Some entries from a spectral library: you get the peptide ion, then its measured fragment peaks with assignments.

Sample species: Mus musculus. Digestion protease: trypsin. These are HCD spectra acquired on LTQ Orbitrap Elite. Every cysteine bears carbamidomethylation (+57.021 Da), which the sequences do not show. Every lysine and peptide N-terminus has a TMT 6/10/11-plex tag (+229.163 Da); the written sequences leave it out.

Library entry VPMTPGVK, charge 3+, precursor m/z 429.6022
110.071/0.08
112.087/0.03
116.071/0.06
120.082/0.02
136.075/0.03
153.103/0.03
155.081/0.14 (internal PG)
158.093/0.07
173.150/0.04
175.119/0.44
175.157/0.03
176.160/0.04
178.218/0.18
188.160/0.05
197.125/0.02
201.107/0.04 (internal PM-CO)
227.175/0.03
229.100/0.03 (internal PM)
229.167/0.03
230.170/0.91 (whole tag)
248.181/0.04
251.016/0.03
264.006/0.02
273.120/0.05
287.195/0.03
301.244/0.39 (a1)
315.214/0.03 (y4++)
315.259/0.07
329.238/1.00 (b1)
329.273/0.03
329.285/0.03
343.255/0.21
344.211/0.03
345.199/0.05
355.220/0.04
358.229/0.03
376.276/0.56 (y1)
386.204/0.03
426.293/0.14 (b2)
434.255/0.02
444.034/0.02
456.341/0.16
458.281/0.10
475.345/0.19 (y2)
514.367/0.06
516.315/0.03
529.334/0.16 (a3)
532.366/0.56 (y3)
543.367/0.04
553.422/0.02
557.332/0.28 (b3)
569.419/0.05
571.364/0.10
614.357/0.05
629.415/0.21 (y4)
630.407/0.06
658.376/0.06 (b4)
684.446/0.11
686.414/0.03
701.438/0.16
730.838/0.03
769.420/0.02
852.843/0.03
980.333/0.03
Confidence: 99%